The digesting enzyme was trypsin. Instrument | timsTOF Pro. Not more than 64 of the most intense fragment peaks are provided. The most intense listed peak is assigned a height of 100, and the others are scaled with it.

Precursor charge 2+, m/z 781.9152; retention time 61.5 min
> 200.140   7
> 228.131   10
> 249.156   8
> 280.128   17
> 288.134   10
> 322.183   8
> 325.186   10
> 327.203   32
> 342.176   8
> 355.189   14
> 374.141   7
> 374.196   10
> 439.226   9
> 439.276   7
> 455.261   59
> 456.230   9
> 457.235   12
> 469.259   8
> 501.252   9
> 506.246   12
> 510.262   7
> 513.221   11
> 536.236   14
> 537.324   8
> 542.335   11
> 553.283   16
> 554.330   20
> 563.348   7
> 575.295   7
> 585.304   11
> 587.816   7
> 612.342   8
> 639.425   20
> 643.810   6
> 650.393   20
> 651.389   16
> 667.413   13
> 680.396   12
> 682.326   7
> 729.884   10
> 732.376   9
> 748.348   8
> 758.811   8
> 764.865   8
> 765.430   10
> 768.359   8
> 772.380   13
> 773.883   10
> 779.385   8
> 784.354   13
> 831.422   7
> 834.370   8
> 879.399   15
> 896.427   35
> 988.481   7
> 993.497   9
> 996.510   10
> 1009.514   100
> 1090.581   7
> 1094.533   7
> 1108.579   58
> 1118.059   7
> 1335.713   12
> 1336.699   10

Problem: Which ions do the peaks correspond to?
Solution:
mz,ion
439.226,y3
553.283,y4
896.427,y7
1009.514,y8
1108.579,y9
1335.713,y11
228.131,b2
342.176,b3
455.261,b4
554.330,b5
667.413,b6
536.236,y4-NH3
879.399,y7-NH3
1090.581,y9-H2O
650.393,b6-NH3
200.140,a2
327.203,int NLV

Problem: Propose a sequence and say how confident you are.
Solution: NINLVLNTQNYTR (confidence 99%)

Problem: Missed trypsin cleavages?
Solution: It has none.